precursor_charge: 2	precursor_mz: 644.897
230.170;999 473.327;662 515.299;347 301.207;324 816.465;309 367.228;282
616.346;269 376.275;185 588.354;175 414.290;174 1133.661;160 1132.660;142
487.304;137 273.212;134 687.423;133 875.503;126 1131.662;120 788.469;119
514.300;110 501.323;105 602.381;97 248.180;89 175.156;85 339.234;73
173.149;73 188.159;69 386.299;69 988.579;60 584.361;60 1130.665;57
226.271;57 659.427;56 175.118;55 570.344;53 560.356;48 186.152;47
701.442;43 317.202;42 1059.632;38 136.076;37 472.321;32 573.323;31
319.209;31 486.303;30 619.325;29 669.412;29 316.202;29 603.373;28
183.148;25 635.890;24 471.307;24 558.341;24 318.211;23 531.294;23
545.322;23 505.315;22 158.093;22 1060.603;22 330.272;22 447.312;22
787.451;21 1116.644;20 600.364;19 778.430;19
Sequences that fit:
1. (+229.16)-AISSVEPK(+229.16)	99%
Molecular formula: C52[13C]8H103N11[15N]2O17 | Theoretical neutral mass: 1287.7804 Da | Backbone bonds with an ion: 7 of 7 | Protein match: Envoplakin (EVPL, Q92817) | Position in protein: 1126-1133 | Protein's organism: Homo sapiens | Precursor neutral mass: 1287.779 Da
Matched peaks:
230.170;999[intact tag] 473.327;662[y2] 515.299;347[unknown] 301.207;324[b1] 816.465;309[b6] 367.228;282[unknown]
616.346;269[unknown] 376.275;185[y1] 588.354;175[b4] 414.290;174[b2] 1133.661;160[unknown] 1132.660;142[unknown]
487.304;137[unknown] 273.212;134[a1] 687.423;133[b5] 875.503;126[y6] 1131.662;120[unknown] 788.469;119[y5]
514.300;110[unknown] 501.323;105[b3] 602.381;97[unknown] 248.180;89[unknown] 175.156;85[unknown] 339.234;73[unknown]
173.149;73[unknown] 188.159;69[unknown] 386.299;69[a2] 988.579;60[y7] 584.361;60[y3-18] 1130.665;57[unknown]
226.271;57[unknown] 659.427;56[a5] 175.118;55[unknown] 570.344;53[b4-18] 560.356;48[a4] 186.152;47[unknown]
701.442;43[y4] 317.202;42[unknown] 1059.632;38[unknown] 136.076;37[unknown] 472.321;32[unknown] 573.323;31[unknown]
319.209;31[unknown] 486.303;30[unknown] 619.325;29[unknown] 669.412;29[b5-18] 316.202;29[unknown] 603.373;28[unknown]
183.148;25[unknown] 635.890;24[p-18^2] 471.307;24[unknown] 558.341;24[unknown] 318.211;23[unknown] 531.294;23[unknown]
545.322;23[unknown] 505.315;22[unknown] 158.093;22[unknown] 1060.603;22[unknown] 330.272;22[unknown] 447.312;22[unknown]
787.451;21[unknown] 1116.644;20[unknown] 600.364;19[unknown] 778.430;19[unknown]

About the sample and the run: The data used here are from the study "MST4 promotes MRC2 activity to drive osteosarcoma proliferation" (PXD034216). Sample organism: Homo sapiens. The sample: strain: SaOS-2; material: osteosarcoma cells; tmt mix: MST4 overexpression and empty vector control, three replicates each. Protease for the digest: trypsin. Instrument: Orbitrap Fusion; fragmentation: HCD.